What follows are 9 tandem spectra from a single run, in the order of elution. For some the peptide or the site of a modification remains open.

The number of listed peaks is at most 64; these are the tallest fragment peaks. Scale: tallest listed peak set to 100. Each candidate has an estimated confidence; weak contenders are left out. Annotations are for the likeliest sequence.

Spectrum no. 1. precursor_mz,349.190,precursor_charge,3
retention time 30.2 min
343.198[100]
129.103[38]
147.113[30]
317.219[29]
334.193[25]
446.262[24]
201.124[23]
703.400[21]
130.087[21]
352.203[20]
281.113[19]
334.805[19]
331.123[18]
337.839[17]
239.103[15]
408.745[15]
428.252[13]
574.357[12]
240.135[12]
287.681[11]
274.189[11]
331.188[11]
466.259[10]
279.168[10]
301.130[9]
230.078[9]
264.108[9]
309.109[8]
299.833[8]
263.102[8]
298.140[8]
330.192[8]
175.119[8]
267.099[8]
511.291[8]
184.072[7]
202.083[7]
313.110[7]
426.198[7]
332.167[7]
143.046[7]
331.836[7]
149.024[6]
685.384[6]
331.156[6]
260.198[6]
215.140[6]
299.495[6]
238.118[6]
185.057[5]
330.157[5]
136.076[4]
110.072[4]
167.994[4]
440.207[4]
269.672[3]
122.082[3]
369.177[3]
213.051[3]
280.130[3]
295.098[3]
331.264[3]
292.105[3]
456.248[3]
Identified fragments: y1 = 147.113, y2 = 260.198, y3 = 317.219, y4 = 446.262, y5 = 574.357, y5²⁺ = 287.681, y6 = 703.400, y6²⁺ = 352.203, y7²⁺ = 408.745, y8²⁺ = 466.259, b2 = 230.078, y1-H2O = 129.103, y1-NH3 = 130.087, y4-H2O = 428.252, y5-NH3²⁺ = 279.168, y6-H2O = 685.384, y6-H2O²⁺ = 343.198, b2-NH3 = 213.051, a2 = 202.083
Top candidate: NDIEKEGIK, confident, 99%

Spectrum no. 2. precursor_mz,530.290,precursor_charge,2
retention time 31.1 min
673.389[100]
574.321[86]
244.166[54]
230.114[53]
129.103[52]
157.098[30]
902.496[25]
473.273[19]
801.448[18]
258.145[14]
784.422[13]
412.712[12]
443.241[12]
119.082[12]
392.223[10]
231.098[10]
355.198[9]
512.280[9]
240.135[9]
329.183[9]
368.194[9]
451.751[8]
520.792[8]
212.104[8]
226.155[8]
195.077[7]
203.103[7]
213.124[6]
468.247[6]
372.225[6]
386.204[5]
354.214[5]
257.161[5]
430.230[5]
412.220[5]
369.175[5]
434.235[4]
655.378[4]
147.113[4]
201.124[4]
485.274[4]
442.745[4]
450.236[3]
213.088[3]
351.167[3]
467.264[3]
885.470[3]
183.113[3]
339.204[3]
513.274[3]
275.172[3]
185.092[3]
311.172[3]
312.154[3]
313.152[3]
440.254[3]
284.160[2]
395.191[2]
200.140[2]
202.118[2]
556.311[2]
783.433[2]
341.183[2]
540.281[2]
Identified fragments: y1 = 147.113, y2 = 244.166, y3 = 372.225, y4 = 473.273, y5 = 574.321, y6 = 673.389, y7 = 801.448, y8 = 902.496, y8²⁺ = 451.751, b2 = 157.098, b3 = 258.145, b4 = 386.204, b5 = 485.274, y2-H2O = 226.155, y3-H2O = 354.214, y3-NH3 = 355.198, y5-H2O = 556.311, y6-H2O = 655.378, y7-H2O = 783.433, y7-NH3 = 784.422, y7-H2O²⁺ = 392.223, y8-NH3 = 885.470, y8-H2O²⁺ = 442.745, y8-NH3²⁺ = 443.241, b3-H2O = 240.135, b4-H2O = 368.194, b4-NH3 = 369.175, b5-H2O = 467.264, b5-NH3 = 468.247, a2 = 129.103, precursor-H2O²⁺ = 520.792, VT-H2O internal = 183.113, TT-H2O internal = 185.092, VT internal = 201.124, TQ-CO internal = 202.118, TT internal = 203.103, TQ-H2O internal = 212.104, TQ internal = 230.114, VTQ-H2O internal = 311.172, VTQ internal = 329.183, TQVT internal = 430.230
Top candidate: GVTQVTTQPK via the M+1 peak, fairly confident, 90%

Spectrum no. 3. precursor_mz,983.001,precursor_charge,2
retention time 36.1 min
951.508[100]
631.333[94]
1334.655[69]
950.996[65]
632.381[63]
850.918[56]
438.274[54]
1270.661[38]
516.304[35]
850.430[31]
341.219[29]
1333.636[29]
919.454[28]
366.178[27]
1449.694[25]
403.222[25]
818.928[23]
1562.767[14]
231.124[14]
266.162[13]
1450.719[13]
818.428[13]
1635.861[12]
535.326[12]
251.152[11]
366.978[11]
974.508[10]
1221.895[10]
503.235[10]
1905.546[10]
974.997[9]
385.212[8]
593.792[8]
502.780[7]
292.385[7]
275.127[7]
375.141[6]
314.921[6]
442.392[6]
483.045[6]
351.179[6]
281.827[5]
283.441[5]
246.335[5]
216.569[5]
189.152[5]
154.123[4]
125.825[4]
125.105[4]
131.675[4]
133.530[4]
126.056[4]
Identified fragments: y3 = 341.219, y4 = 438.274, y5 = 535.326, y6 = 632.381, y12 = 1334.655, y13 = 1449.694, y14 = 1562.767, y15²⁺ = 850.430, b2 = 266.162, b3 = 403.222, b4 = 516.304, b5 = 631.333, b10²⁺ = 593.792, b11 = 1333.636, y15-CH4SO²⁺ = 818.428, b3-H2O = 385.212, precursor-CH4SO²⁺ = 950.996, HL internal = 251.152, HH internal = 275.127, HLD internal = 366.178, HHLD internal = 503.235, y15-CH4SO²⁺ 13C = 818.928
Top candidate: KHHLDPDTELM(ox)PPPPPK, confident, 99%

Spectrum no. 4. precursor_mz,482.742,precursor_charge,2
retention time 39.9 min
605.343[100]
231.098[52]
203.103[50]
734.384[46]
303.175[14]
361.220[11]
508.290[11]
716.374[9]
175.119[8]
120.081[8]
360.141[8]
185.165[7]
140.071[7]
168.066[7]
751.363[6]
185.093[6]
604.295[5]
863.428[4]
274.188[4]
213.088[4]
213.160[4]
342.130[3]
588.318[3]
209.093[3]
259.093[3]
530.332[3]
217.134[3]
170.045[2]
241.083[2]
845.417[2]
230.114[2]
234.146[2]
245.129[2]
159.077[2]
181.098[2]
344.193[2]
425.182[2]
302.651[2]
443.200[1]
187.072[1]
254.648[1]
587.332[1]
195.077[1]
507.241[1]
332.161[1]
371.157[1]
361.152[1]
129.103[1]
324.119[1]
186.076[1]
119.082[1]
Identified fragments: y1 = 175.119, y2 = 274.188, y3 = 361.220, y4 = 508.290, y4²⁺ = 254.648, y5 = 605.343, y5²⁺ = 303.175, y6 = 734.384, y7 = 863.428, b2 = 231.098, b3 = 360.141, y3-NH3 = 344.193, y5-H2O = 587.332, y5-NH3 = 588.318, y6-H2O = 716.374, y7-H2O = 845.417, b2-H2O = 213.088, b3-H2O = 342.130, a2 = 203.103, PF-CO internal = 217.134, Q(deam)E-H2O internal = 241.083, PF internal = 245.129, Q(deam)E internal = 259.093, PFS internal = 332.161, imm. F = 120.081
Top candidate: TQ(deam)EPFSVR, confident, 99%

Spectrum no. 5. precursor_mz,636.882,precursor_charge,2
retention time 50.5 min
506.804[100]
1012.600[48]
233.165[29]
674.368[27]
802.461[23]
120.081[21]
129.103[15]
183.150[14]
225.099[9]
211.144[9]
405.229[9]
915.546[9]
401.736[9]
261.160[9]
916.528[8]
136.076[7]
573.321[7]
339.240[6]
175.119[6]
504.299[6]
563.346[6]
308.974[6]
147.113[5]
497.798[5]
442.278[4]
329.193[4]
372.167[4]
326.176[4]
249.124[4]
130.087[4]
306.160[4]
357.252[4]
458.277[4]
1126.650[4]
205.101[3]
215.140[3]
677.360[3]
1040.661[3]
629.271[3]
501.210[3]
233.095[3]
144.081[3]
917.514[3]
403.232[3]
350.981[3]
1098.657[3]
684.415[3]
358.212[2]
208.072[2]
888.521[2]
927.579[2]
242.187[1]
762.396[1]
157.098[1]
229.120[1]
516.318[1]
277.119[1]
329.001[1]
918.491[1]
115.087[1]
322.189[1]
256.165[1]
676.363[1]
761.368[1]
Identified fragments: y1 = 175.119, y3 = 329.193, y4 = 442.278, y5 = 573.321, y6 = 674.368, y7 = 802.461, y7²⁺ = 401.736, y8 = 915.546, y8²⁺ = 458.277, y9 = 1012.600, y9²⁺ = 506.804, y10²⁺ = 563.346, b2 = 261.160, b3 = 358.212, y9-H2O²⁺ = 497.798, a2 = 233.165, LP-CO internal = 183.150, TM-CO internal = 205.101, LP internal = 211.144, TM internal = 233.095, LK internal = 242.187, PLK internal = 339.240, PLKTML internal = 684.415, imm. F = 120.081
Top candidate: FLPLKTMLGPR, confident, 99%

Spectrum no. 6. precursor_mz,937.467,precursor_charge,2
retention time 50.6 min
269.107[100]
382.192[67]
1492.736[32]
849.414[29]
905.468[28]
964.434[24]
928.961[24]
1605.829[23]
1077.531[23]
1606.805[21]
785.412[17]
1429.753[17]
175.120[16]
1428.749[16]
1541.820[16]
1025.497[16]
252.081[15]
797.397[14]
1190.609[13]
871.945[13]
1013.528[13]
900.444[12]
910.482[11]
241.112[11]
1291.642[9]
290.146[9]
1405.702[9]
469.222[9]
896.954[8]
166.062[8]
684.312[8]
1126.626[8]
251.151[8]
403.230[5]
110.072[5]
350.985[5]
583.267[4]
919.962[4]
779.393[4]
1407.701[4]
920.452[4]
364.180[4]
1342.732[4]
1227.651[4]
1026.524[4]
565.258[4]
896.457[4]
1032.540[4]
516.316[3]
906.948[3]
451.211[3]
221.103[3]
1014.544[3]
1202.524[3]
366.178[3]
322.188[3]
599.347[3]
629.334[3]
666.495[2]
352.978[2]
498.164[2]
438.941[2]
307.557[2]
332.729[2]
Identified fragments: y1 = 175.120, y2 = 290.146, y3 = 403.230, y4 = 516.316, y7 = 849.414, y8 = 964.434, y9 = 1077.531, y10 = 1190.609, y11 = 1291.642, y12 = 1405.702, y13 = 1492.736, y14 = 1605.829, y15²⁺ = 871.945, b2 = 269.107, b3 = 382.192, b4 = 469.222, b5 = 583.267, b6 = 684.312, b7 = 797.397, b8 = 910.482, b9 = 1025.497, y5-CH4SO = 599.347, y7-CH4SO = 785.412, y8-CH4SO = 900.444, y9-CH4SO = 1013.528, y14-CH4SO = 1541.820, b3-H2O = 364.180, b4-H2O = 451.211, b5-H2O = 565.258, b7-H2O = 779.393, b13-CH4SO = 1407.701, a2 = 241.112, precursor-CH4SO²⁺ = 905.468, HL internal = 251.151, imm. H = 110.072
Top candidate: MHLSNTLLDGEM(ox)IIDR, confident, 99%

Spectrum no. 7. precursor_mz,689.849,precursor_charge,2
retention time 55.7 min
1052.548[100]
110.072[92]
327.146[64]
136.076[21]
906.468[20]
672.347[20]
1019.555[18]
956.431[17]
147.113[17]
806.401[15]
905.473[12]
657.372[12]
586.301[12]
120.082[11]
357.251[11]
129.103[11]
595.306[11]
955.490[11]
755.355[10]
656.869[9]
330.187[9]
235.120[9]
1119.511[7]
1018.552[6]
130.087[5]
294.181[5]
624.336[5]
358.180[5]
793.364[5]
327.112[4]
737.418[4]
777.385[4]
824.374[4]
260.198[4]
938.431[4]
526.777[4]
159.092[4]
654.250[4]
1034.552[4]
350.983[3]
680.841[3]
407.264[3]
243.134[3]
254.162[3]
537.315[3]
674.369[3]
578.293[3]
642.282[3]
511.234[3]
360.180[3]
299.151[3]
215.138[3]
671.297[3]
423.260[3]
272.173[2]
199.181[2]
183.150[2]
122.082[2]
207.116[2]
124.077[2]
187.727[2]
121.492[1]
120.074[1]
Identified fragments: y1 = 147.113, y2 = 260.198, y3 = 423.260, y5 = 624.336, y6 = 737.418, y8 = 955.490, y9 = 1052.548, y9²⁺ = 526.777, y10²⁺ = 595.306, b2 = 327.146, b4 = 511.234, b5 = 642.282, b6 = 755.355, b8 = 956.431, b9 = 1119.511, y1-H2O = 129.103, y1-NH3 = 130.087, y9-H2O = 1034.552, y10-H2O²⁺ = 586.301, b7-H2O = 824.374, b8-H2O = 938.431, a2 = 299.151, precursor-H2O²⁺ = 680.841, HP internal = 235.120, imm. H = 110.072, imm. F = 120.082, imm. Y = 136.076
Top candidate: (ac)-FHPSMLSNYLK, confident, 99%

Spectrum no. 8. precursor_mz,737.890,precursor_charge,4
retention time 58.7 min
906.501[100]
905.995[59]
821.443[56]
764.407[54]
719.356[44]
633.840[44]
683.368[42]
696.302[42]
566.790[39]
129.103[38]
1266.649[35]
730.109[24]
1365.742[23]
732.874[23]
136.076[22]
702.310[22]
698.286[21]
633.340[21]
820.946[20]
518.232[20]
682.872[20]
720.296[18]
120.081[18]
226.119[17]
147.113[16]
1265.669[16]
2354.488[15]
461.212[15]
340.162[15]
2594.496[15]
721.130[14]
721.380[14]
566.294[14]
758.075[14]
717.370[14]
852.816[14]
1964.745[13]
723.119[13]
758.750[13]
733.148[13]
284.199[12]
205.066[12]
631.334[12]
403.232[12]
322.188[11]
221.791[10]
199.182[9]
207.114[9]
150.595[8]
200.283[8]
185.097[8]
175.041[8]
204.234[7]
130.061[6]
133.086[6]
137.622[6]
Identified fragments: y1 = 147.113, y11 = 1265.669, y11²⁺ = 633.340, y12²⁺ = 682.872, y13²⁺ = 764.407, y14²⁺ = 820.946, y16²⁺ = 905.995, y1-H2O = 129.103, GLL internal = 284.199, PQN internal = 340.162, imm. F = 120.081, imm. Y = 136.076, y16²⁺ 13C = 906.501
Top candidate: (ac)-MGGEGLLPQNVGLLYVGGYERPFAQIK, tentative, 60%

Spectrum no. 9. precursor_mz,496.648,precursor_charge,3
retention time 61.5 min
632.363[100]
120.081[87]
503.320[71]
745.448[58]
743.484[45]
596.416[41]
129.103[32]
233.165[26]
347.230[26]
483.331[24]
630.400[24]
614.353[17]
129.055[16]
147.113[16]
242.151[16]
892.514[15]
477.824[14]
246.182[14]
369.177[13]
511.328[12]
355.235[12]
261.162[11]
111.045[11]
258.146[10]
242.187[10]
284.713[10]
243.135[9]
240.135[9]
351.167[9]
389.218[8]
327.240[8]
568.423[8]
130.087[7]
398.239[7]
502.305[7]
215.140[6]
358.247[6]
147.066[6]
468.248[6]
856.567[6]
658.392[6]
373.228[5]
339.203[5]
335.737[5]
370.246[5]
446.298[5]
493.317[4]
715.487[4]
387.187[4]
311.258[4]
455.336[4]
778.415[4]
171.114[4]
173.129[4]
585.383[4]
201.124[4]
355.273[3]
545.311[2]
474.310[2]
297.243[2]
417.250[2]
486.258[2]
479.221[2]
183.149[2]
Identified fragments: y1 = 147.113, y2 = 246.182, y3 = 347.230, y4 = 446.298, y5 = 503.320, y6 = 632.363, y7 = 745.448, y7²⁺ = 373.228, y8 = 892.514, b2 = 242.187, b3 = 355.273, b5 = 483.331, b6 = 596.416, b7 = 743.484, b8 = 856.567, y1-H2O = 129.103, y1-NH3 = 130.087, y4-NH3²⁺ = 215.140, y6-H2O = 614.353, b5-H2O²⁺ = 233.165, a5 = 455.336, a6 = 568.423, a7 = 715.487, LG internal = 171.114, VT-CO internal = 173.129, VT internal = 201.124, GVT-H2O internal = 240.135, LGA internal = 242.151, LE internal = 243.135, GVT internal = 258.146, IF internal = 261.162, LGAI internal = 355.235, KLGA internal = 370.246, EGVT internal = 387.187, GAIF internal = 389.218, imm. F = 120.081
Top candidate: LKLGAIFLEGVTVK, confident, 99%

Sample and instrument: The sample was obtained from Homo sapiens. Protease used: trypsin. Frag. method: HCD.